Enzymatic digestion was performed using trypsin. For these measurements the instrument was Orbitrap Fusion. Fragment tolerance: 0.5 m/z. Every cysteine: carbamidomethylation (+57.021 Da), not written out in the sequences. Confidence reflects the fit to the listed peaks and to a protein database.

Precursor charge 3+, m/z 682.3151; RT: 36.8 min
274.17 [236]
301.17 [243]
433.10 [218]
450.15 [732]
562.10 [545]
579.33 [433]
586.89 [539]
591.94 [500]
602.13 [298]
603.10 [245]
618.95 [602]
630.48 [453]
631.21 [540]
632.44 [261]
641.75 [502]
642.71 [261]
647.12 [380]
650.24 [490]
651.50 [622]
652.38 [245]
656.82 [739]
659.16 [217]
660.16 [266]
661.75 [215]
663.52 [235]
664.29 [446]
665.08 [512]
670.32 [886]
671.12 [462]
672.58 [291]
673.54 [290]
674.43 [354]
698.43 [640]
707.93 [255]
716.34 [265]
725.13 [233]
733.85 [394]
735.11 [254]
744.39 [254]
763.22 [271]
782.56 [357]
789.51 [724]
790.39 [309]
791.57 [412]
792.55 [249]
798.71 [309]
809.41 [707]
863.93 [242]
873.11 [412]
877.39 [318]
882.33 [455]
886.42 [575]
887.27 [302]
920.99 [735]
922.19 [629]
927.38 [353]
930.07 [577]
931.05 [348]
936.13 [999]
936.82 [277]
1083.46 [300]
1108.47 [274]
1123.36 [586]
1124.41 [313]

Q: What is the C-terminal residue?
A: R, that is, arginine.

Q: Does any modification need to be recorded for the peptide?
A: None to report.

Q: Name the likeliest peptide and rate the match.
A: SVNYGELCAEIETEFQR - 99%

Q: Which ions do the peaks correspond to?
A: b3 (301.17), y3-NH3 (433.10), y3 (450.15), b10^2 or y9^2 (562.10), y4 (579.33), b11^2 (618.95), y10^2 (641.75), b6 (650.24), y11^2 (698.43), b13^2 (733.85), b7 or y12^2 (763.22), y13^2 (791.57), y6 (809.41), y14-H2O^2 (863.93), y14^2 (873.11), y15^2 (930.07), b16^2 (936.13), b10 (1123.36), b10 13C (1124.41)

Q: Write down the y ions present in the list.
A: y3, y4, y6, y10, y11, y13, y14 and y15.

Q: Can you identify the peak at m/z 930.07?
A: You are looking at y15^2 at m/z 930.07, which corresponds to the last 15 residues (NYGELCAEIETEFQR), charge 2+.

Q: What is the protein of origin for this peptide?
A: Bifunctional folate synthesis protein (B2M23_09820, A0AAC9W388), residues 50 to 66; number of other genes with the same peptide: 2.

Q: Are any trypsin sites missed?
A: Missed sites: 0.